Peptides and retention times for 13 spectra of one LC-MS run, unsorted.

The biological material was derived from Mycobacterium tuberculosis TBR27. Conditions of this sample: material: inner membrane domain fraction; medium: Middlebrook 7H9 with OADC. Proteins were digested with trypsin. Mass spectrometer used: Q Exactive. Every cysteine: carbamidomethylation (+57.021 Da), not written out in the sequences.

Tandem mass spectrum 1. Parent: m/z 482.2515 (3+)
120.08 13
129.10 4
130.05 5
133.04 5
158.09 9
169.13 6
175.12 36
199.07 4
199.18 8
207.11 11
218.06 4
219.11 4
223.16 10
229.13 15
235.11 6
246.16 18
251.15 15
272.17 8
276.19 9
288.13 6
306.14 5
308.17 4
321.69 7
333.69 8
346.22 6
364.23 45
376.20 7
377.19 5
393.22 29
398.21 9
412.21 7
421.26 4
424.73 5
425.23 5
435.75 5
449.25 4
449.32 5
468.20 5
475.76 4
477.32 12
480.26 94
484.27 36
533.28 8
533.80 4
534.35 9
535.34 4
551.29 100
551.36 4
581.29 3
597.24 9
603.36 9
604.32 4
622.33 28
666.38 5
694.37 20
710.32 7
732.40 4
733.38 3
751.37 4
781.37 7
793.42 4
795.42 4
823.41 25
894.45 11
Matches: {"LIHIGCEAASFAR": 0.99}
Peak assignments: 175.12 -> y1 | 246.16 -> y2 | 393.22 -> y3 | 480.26 -> y4 | 551.29 -> y5 | 622.33 -> y6 | 751.37 -> y7 | 364.23 -> b3 | 477.32 -> b4 | 694.37 -> b6 | 823.41 -> b7 | 412.21 -> b7^2 | 894.45 -> b8 | 158.09 -> y1-17 | 229.13 -> y2-17 | 533.28 -> y5-18 | 604.32 -> y6-18 | 346.22 -> b3-18 | 199.18 -> a2 | 449.32 -> a4 | 666.38 -> a6 | 795.42 -> a7 | 207.11 -> int(SF-28) | 218.06 -> int(GC) | 219.11 -> int(FA) | 223.16 -> int(IH-28) | 235.11 -> int(SF) | 251.15 -> int(IH) | 288.13 -> int(ASF-18) | 306.14 -> int(ASF) | 308.17 -> int(HIG) | 421.26 -> int(IHIG) | 468.20 -> int(HIGC) | 120.08 -> F immonium | 133.04 -> C(cam) immonium
Recorded at 47.8 min

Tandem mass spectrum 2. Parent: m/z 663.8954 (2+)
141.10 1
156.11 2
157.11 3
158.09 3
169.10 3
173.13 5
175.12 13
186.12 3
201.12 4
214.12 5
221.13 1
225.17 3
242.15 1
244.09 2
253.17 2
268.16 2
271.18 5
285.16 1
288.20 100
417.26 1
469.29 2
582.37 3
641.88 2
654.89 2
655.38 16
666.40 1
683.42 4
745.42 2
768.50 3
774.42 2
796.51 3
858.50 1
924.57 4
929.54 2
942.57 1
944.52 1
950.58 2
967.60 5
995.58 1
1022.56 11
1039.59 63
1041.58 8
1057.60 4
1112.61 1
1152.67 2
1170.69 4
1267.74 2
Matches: {"RLGAALTIQDLR": 0.99}
Peak assignments: 175.12 -> y1 | 288.20 -> y2 | 745.42 -> y6 | 858.50 -> y7 | 929.54 -> y8 | 1057.60 -> y10 | 1170.69 -> y11 | 469.29 -> b5 | 582.37 -> b6 | 683.42 -> b7 | 796.51 -> b8 | 924.57 -> b9 | 1039.59 -> b10 | 1152.67 -> b11 | 157.11 -> y1-18 | 158.09 -> y1-17 | 271.18 -> y2-17 | 253.17 -> b2-17 | 666.40 -> b7-17 | 1022.56 -> b10-17 | 768.50 -> a8 | 654.89 -> p-18^2 | 655.38 -> p-17^2 | 242.15 -> int(IQ) | 244.09 -> int(QD)
Recorded at 50.7 min

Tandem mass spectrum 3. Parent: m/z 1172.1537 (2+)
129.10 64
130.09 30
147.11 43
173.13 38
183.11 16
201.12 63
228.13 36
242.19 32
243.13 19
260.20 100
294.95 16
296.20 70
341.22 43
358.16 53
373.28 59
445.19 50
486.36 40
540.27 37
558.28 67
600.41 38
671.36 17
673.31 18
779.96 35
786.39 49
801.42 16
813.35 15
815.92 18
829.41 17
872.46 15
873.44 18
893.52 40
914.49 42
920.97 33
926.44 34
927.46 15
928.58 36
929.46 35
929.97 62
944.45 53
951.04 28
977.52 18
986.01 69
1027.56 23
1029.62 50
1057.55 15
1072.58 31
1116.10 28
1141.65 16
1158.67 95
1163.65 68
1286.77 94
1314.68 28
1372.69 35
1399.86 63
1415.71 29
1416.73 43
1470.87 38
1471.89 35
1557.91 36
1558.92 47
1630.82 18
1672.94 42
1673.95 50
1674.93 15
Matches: {"ISLEDLDSALKETSQLNLILK": 0.99}
Peak assignments: 147.11 -> y1 | 260.20 -> y2 | 373.28 -> y3 | 486.36 -> y4 | 600.41 -> y5 | 928.58 -> y8 | 1029.62 -> y9 | 1158.67 -> y10 | 1286.77 -> y11 | 1399.86 -> y12 | 1470.87 -> y13 | 1557.91 -> y14 | 1672.94 -> y15 | 893.52 -> y16^2 | 951.04 -> y17^2 | 201.12 -> b2 | 558.28 -> b5 | 671.36 -> b6 | 786.39 -> b7 | 944.45 -> b9 | 1057.55 -> b10 | 1314.68 -> b12 | 1415.71 -> b13 | 1630.82 -> b15 | 815.92 -> b15^2 | 872.46 -> b16^2 | 929.46 -> b17^2 | 986.01 -> b18^2 | 129.10 -> y1-18 | 130.09 -> y1-17 | 242.19 -> y2-18 | 1141.65 -> y10-17 | 183.11 -> b2-18 | 296.20 -> b3-18 | 540.27 -> b5-18 | 926.44 -> b9-18 | 920.97 -> b17-17^2 | 977.52 -> b18-17^2 | 173.13 -> a2 | 1163.65 -> p-17^2 | 228.13 -> int(LN) | 243.13 -> int(LE) | 341.22 -> int(LNL) | 358.16 -> int(LED) | 445.19 -> int(SLED) | 927.46 -> b9-18 M+1 | 929.97 -> b17^2 M+1 | 1416.73 -> b13 M+1 | 1471.89 -> y13 M+1 | 1558.92 -> y14 M+1 | 1673.95 -> y15 M+1 | 1674.93 -> y15 M+2
Recorded at 87.5 min

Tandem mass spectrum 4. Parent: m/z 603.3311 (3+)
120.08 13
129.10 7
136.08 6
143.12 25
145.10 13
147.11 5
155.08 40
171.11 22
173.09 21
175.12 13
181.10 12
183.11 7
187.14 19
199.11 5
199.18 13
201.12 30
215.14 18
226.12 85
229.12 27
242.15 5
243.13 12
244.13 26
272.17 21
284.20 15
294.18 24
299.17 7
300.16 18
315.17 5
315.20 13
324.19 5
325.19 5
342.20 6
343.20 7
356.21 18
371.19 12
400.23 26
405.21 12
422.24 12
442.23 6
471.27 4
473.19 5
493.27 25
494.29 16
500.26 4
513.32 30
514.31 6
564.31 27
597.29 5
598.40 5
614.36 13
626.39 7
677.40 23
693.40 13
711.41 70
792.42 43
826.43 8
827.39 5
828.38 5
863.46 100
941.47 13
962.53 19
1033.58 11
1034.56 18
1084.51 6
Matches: {"EVLLGLLEDDPTLQPR": 0.99}
Peak assignments: 175.12 -> y1 | 272.17 -> y2 | 400.23 -> y3 | 513.32 -> y4 | 614.36 -> y5 | 711.41 -> y6 | 356.21 -> y6^2 | 941.47 -> y8 | 229.12 -> b2 | 342.20 -> b3 | 299.17 -> y5-17^2 | 693.40 -> y6-18 | 405.21 -> y7-17^2 | 324.19 -> b3-18 | 201.12 -> a2 | 284.20 -> int(LLG) | 325.19 -> int(TLQ-18) | 343.20 -> int(TLQ) | 473.19 -> int(LEDD) | 514.31 -> y4 M+1
Recorded at 76.9 min

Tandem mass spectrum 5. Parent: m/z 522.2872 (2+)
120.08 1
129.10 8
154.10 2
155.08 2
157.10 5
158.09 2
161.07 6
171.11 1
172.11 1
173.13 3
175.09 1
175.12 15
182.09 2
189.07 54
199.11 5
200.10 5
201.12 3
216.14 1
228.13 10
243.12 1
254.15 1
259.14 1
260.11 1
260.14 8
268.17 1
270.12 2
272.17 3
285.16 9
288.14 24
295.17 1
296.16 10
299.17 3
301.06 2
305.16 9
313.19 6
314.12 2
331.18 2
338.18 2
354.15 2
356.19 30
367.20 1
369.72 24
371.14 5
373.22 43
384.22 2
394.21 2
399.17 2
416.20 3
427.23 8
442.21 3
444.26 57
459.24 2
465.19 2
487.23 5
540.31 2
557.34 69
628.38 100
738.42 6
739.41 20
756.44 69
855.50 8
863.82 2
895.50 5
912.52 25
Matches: {"MGVQALAPTR": 0.99}
Peak assignments: 175.12 -> y1 | 373.22 -> y3 | 444.26 -> y4 | 557.34 -> y5 | 628.38 -> y6 | 756.44 -> y7 | 855.50 -> y8 | 912.52 -> y9 | 189.07 -> b2 | 288.14 -> b3 | 416.20 -> b4 | 487.23 -> b5 | 158.09 -> y1-17 | 259.14 -> y2-17 | 356.19 -> y3-17 | 427.23 -> y4-17 | 540.31 -> y5-17 | 738.42 -> y7-18 | 739.41 -> y7-17 | 369.72 -> y7-18^2 | 895.50 -> y9-17 | 270.12 -> b3-18 | 399.17 -> b4-17 | 161.07 -> a2 | 260.14 -> a3 | 459.24 -> a5 | 129.10 -> int(GV-28) | 157.10 -> int(GV) | 171.11 -> int(PT-28) | 172.11 -> int(QA-28) | 199.11 -> int(PT) | 200.10 -> int(QA) | 228.13 -> int(VQ) | 285.16 -> int(GVQ) | 299.17 -> int(VQA) | 313.19 -> int(QAL) | 384.22 -> int(QALA)
Recorded at 39.3 min

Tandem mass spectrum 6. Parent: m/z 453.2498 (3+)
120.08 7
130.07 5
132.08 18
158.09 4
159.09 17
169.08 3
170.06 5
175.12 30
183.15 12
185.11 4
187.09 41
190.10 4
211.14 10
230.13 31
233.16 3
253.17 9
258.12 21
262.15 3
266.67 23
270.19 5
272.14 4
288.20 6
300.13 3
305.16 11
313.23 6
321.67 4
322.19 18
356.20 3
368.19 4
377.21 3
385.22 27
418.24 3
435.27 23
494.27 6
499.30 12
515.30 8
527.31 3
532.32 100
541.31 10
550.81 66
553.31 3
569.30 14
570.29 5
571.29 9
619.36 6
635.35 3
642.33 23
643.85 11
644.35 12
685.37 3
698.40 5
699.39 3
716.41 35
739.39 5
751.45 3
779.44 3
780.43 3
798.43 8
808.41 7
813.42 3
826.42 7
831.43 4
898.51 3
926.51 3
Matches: {"AWLRDPSPLFR": 0.99}
Peak assignments: 175.12 -> y1 | 322.19 -> y2 | 435.27 -> y3 | 532.32 -> y4 | 266.67 -> y4^2 | 619.36 -> y5 | 716.41 -> y6 | 831.43 -> y7 | 494.27 -> y8^2 | 550.81 -> y9^2 | 643.85 -> y10^2 | 258.12 -> b2 | 527.31 -> b4 | 642.33 -> b5 | 321.67 -> b5^2 | 739.39 -> b6 | 826.42 -> b7 | 158.09 -> y1-17 | 305.16 -> y2-17 | 515.30 -> y4-17 | 698.40 -> y6-18 | 813.42 -> y7-18 | 808.41 -> b7-18 | 230.13 -> a2 | 798.43 -> a7 | 183.15 -> int(PL-28) | 211.14 -> int(PL) | 270.19 -> int(LR) | 272.14 -> int(RD) | 385.22 -> int(LRD) | 571.29 -> int(WLRD) | 120.08 -> F immonium | 159.09 -> W immonium | 644.35 -> y10^2 M+1 | 699.39 -> y6-18 M+1
Recorded at 58.1 min

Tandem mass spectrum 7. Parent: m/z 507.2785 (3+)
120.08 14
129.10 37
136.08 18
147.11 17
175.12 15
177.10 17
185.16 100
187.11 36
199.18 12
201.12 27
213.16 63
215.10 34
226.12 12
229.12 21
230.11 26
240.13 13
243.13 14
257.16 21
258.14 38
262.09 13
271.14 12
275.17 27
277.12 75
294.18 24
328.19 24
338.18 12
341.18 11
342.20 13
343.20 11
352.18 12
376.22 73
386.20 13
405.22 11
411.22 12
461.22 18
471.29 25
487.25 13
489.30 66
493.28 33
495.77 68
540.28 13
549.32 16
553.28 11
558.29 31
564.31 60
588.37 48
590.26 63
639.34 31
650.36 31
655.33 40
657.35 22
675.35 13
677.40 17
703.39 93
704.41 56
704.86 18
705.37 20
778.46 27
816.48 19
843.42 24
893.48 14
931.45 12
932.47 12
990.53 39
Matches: {"ADKATAVADIAAQFK": 0.90}
Peak assignments: 147.11 -> y1 | 294.18 -> y2 | 493.28 -> y4 | 564.31 -> y5 | 677.40 -> y6 | 386.20 -> b4 | 487.25 -> b5 | 558.29 -> b6 | 657.35 -> b7 | 843.42 -> b9 | 129.10 -> y1-18 | 405.22 -> y3-17 | 540.28 -> b6-18 | 639.34 -> b7-18 | 120.08 -> F immonium
Probable second peptide in the scan: M[+15.9949]NKAELIDVLTQK (3+), giving 262.09 -> b2 | 275.17 -> y2 | 376.22 -> y3 | 461.22 -> b4 | 489.30 -> y4 | 588.37 -> y5 | 590.26 -> b5 | 816.48 -> y7 | 931.45 -> b8
Recorded at 54.5 min

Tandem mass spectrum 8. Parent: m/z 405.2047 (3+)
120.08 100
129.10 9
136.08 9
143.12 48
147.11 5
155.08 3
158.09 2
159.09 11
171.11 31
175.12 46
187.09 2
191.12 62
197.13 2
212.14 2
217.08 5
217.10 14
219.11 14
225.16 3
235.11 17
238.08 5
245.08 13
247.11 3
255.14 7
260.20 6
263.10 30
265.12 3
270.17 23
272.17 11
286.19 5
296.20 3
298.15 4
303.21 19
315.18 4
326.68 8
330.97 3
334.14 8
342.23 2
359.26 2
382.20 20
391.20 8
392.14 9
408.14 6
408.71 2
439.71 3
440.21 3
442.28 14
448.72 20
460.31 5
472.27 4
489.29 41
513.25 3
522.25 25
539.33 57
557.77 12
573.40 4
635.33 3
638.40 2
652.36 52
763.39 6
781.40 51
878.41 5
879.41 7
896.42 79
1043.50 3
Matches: {"VAFDEYWKR": 0.99}
Peak assignments: 175.12 -> y1 | 303.21 -> y2 | 489.29 -> y3 | 652.36 -> y4 | 326.68 -> y4^2 | 781.40 -> y5 | 391.20 -> y5^2 | 896.42 -> y6 | 448.72 -> y6^2 | 1043.50 -> y7 | 522.25 -> y7^2 | 557.77 -> y8^2 | 171.11 -> b2 | 158.09 -> y1-17 | 286.19 -> y2-17 | 472.27 -> y3-17 | 635.33 -> y4-17 | 763.39 -> y5-18 | 382.20 -> y5-18^2 | 878.41 -> y6-18 | 439.71 -> y6-18^2 | 440.21 -> y6-17^2 | 513.25 -> y7-18^2 | 143.12 -> a2 | 191.12 -> int(AF-28) | 217.08 -> int(DE-28) | 219.11 -> int(AF) | 235.11 -> int(FD-28) | 245.08 -> int(DE) | 263.10 -> int(FD) | 315.18 -> int(WK) | 334.14 -> int(AFD) | 392.14 -> int(FDE) | 408.14 -> int(DEY) | 120.08 -> F immonium | 136.08 -> Y immonium | 159.09 -> W immonium
Recorded at 49.4 min

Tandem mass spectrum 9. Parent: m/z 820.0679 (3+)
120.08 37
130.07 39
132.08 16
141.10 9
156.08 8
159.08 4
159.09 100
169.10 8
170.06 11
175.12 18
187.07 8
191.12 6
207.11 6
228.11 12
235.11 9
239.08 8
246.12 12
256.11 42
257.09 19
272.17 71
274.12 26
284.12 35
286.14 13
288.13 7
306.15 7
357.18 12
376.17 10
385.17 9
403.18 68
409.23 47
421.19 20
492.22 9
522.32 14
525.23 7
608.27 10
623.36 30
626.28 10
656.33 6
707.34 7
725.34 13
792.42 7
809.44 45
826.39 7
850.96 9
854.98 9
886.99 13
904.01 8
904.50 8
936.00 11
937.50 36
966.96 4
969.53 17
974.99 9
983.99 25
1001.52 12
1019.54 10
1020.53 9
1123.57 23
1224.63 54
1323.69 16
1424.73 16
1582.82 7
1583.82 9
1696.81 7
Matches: {"WSFAPADTGTTVTWQWTIHPR": 0.99}
Peak assignments: 175.12 -> y1 | 272.17 -> y2 | 409.23 -> y3 | 522.32 -> y4 | 623.36 -> y5 | 809.44 -> y6 | 937.50 -> y7 | 1123.57 -> y8 | 1224.63 -> y9 | 1323.69 -> y10 | 1424.73 -> y11 | 1582.82 -> y13 | 983.99 -> y17^2 | 274.12 -> b2 | 421.19 -> b3 | 492.22 -> b4 | 792.42 -> y6-17 | 974.99 -> y17-18^2 | 256.11 -> b2-18 | 403.18 -> b3-18 | 246.12 -> a2 | 141.10 -> int(AP-28) | 159.08 -> int(TG) | 169.10 -> int(AP) | 187.07 -> int(AD) | 207.11 -> int(SF-28) | 235.11 -> int(SF) | 284.12 -> int(PAD) | 288.13 -> int(TW) | 306.15 -> int(SFA) | 385.17 -> int(PADT) | 120.08 -> F immonium | 159.09 -> W immonium | 1583.82 -> y13 M+1
Recorded at 73.9 min

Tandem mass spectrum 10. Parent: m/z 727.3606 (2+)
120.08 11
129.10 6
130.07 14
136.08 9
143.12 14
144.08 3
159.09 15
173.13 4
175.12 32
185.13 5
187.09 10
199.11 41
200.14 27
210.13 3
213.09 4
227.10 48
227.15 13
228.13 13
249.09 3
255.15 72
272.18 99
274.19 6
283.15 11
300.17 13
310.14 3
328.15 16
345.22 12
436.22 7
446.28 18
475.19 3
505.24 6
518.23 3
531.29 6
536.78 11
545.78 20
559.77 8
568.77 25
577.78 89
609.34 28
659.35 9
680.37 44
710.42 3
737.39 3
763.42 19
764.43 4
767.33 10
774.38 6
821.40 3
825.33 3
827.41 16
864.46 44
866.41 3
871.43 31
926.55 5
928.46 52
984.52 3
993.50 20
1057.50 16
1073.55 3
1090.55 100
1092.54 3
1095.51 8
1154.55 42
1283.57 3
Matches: {"WLPETM[+15.9949]AYTAVR": 0.99}
Peak assignments: 175.12 -> y1 | 274.19 -> y2 | 345.22 -> y3 | 446.28 -> y4 | 609.34 -> y5 | 680.37 -> y6 | 827.41 -> y7 | 928.46 -> y8 | 1057.50 -> y9 | 1154.55 -> y10 | 577.78 -> y10^2 | 300.17 -> b2 | 763.42 -> y7-64 | 864.46 -> y8-64 | 993.50 -> y9-64 | 1090.55 -> y10-64 | 545.78 -> y10-64^2 | 568.77 -> y10-18^2 | 272.18 -> a2 | 199.11 -> int(PE-28) | 227.10 -> int(PE) | 249.09 -> int(TM[+15.9949]) | 310.14 -> int(PET-18) | 328.15 -> int(PET) | 475.19 -> int(PETM[+15.9949]) | 136.08 -> Y immonium | 159.09 -> W immonium | 764.43 -> y7-64 M+1
Recorded at 51.9 min

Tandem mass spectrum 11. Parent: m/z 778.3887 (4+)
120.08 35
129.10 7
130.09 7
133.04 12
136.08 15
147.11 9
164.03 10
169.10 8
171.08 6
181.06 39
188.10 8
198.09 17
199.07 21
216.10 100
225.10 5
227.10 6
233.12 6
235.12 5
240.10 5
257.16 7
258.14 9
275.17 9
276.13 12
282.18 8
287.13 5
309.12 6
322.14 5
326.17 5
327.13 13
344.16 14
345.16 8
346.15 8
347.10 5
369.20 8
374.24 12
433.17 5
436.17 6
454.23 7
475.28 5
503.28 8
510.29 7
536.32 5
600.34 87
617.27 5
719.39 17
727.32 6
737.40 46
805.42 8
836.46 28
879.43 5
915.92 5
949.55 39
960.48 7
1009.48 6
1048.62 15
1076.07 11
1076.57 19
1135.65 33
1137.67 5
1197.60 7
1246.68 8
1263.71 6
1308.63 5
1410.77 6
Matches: {"SQQSAYASHPALLDACFQSVLVHPEVQK": 0.99}
Peak assignments: 147.11 -> y1 | 275.17 -> y2 | 374.24 -> y3 | 503.28 -> y4 | 600.34 -> y5 | 737.40 -> y6 | 369.20 -> y6^2 | 836.46 -> y7 | 949.55 -> y8 | 475.28 -> y8^2 | 1048.62 -> y9 | 1135.65 -> y10 | 1263.71 -> y11 | 1410.77 -> y12 | 1076.07 -> y19^2 | 216.10 -> b2 | 344.16 -> b3 | 129.10 -> y1-18 | 130.09 -> y1-17 | 257.16 -> y2-18 | 258.14 -> y2-17 | 719.39 -> y6-18 | 1246.68 -> y11-17 | 198.09 -> b2-18 | 199.07 -> b2-17 | 327.13 -> b3-17 | 915.92 -> b17-17^2 | 188.10 -> a2 | 169.10 -> int(PA) | 225.10 -> int(SH) | 227.10 -> int(PE) | 235.12 -> int(HP) | 276.13 -> int(FQ) | 282.18 -> int(PAL) | 287.13 -> int(QSA) | 322.14 -> int(SAY) | 326.17 -> int(PEV) | 347.10 -> int(DAC) | 436.17 -> int(CFQ) | 454.23 -> int(PEVQ) | 510.29 -> int(PALLD) | 120.08 -> F immonium | 133.04 -> C(cam) immonium | 136.08 -> Y immonium | 1076.57 -> y19^2 M+1
Recorded at 63.4 min

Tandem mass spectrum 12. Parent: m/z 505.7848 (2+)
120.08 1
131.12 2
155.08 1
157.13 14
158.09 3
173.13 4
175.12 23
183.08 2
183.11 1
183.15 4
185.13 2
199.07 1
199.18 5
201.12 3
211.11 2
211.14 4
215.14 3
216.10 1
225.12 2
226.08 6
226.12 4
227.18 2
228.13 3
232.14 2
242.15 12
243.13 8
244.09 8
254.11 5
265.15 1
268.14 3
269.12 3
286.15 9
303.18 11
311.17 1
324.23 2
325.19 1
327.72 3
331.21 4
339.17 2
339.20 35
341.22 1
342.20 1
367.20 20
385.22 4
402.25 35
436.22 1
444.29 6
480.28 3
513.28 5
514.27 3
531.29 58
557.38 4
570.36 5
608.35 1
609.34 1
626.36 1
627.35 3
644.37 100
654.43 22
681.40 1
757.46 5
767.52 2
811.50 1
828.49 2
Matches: {"[-17.0265]-QAAILEVQR": 0.99}
Peak assignments: 175.12 -> y1 | 303.18 -> y2 | 402.25 -> y3 | 531.29 -> y4 | 644.37 -> y5 | 757.46 -> y6 | 828.49 -> y7 | 183.08 -> b2 | 254.11 -> b3 | 367.20 -> b4 | 480.28 -> b5 | 158.09 -> y1-17 | 286.15 -> y2-17 | 385.22 -> y3-17 | 513.28 -> y4-18 | 514.27 -> y4-17 | 626.36 -> y5-18 | 627.35 -> y5-17 | 155.08 -> a2 | 226.12 -> a3 | 339.20 -> a4 | 157.13 -> int(AI-28) | 185.13 -> int(AI) | 199.18 -> int(IL-28) | 215.14 -> int(LE-28) | 225.12 -> int(LE-18) | 227.18 -> int(IL) | 228.13 -> int(VQ) | 243.13 -> int(LE) | 342.20 -> int(LEV)
Recorded at 52.3 min

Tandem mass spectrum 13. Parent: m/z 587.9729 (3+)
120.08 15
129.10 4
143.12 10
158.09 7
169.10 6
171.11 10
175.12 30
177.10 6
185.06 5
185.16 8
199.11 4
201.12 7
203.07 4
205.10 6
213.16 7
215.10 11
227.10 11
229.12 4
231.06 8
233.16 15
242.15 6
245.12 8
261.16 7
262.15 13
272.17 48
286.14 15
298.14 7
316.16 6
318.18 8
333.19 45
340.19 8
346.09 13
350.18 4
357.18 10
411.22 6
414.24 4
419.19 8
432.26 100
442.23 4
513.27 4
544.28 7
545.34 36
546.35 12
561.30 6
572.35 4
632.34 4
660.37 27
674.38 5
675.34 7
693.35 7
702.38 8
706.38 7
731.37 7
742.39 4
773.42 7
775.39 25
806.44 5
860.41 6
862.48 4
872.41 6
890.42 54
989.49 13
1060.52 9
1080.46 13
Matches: {"IFGVDGLAVDDDIVASR": 0.99}
Peak assignments: 175.12 -> y1 | 262.15 -> y2 | 333.19 -> y3 | 432.26 -> y4 | 545.34 -> y5 | 660.37 -> y6 | 775.39 -> y7 | 890.42 -> y8 | 989.49 -> y9 | 1060.52 -> y10 | 261.16 -> b2 | 318.18 -> b3 | 702.38 -> b7 | 773.42 -> b8 | 158.09 -> y1-17 | 245.12 -> y2-17 | 316.16 -> y3-17 | 872.41 -> y8-18 | 233.16 -> a2 | 674.38 -> a7 | 143.12 -> int(GL-28) | 171.11 -> int(GL) | 177.10 -> int(FG-28) | 185.16 -> int(IV-28) | 201.12 -> int(DI-28) | 203.07 -> int(DD-28) | 205.10 -> int(FG) | 213.16 -> int(IV) | 215.10 -> int(VD) | 229.12 -> int(DI) | 231.06 -> int(DD) | 242.15 -> int(GLA) | 286.14 -> int(DGL) | 346.09 -> int(DDD) | 357.18 -> int(DGLA) | 419.19 -> int(FGVD) | 120.08 -> F immonium | 546.35 -> y5 M+1
Recorded at 69.6 min